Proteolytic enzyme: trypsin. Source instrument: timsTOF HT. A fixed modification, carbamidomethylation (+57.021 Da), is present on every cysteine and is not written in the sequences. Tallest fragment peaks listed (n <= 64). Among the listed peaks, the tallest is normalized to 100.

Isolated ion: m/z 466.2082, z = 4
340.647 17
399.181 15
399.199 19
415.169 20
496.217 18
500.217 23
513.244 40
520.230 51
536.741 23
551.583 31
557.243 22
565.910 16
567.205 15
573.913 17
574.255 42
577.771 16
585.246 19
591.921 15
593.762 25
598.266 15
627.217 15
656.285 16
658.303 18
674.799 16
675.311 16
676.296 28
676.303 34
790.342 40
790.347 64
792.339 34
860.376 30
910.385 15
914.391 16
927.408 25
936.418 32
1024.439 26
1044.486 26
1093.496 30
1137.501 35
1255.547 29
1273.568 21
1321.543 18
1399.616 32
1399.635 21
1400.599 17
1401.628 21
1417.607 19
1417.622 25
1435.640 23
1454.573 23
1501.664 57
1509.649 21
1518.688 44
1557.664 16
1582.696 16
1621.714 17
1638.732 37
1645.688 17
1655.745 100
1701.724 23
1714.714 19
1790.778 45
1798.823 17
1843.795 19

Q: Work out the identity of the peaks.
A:
- y3+ +HDK, 399.199
- y4+ +N, 513.244
- y5+ +Y, 676.303
- y6+ +N, 790.347
- y7+ +H, 927.408
- y9++ +LN, 577.771
- y12+ +SGH, 1435.640
- y13+ +M[+15.9949], 1582.696
- y14++ +H, 860.376
- y14+++, 573.913
- y15+ +A, 1790.778
- b10++, 536.741
- b11++ +N, 593.762
- y4-NH3+, 496.217
- y7-NH3+, 910.385
- y9-NH3+, 1137.501
- y12-H2O+, 1417.622
- y13-CH4SO+, 1518.688
- y14-CH4SO+, 1655.745
- y14-H2O+, 1701.724
- b11-NH3++, 585.246
- b13-CH4SO+, 1399.616
- b14-NH3++, 792.339

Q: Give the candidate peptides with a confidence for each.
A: AAHM[+15.9949]SGHLNHNYNHDK - 0.99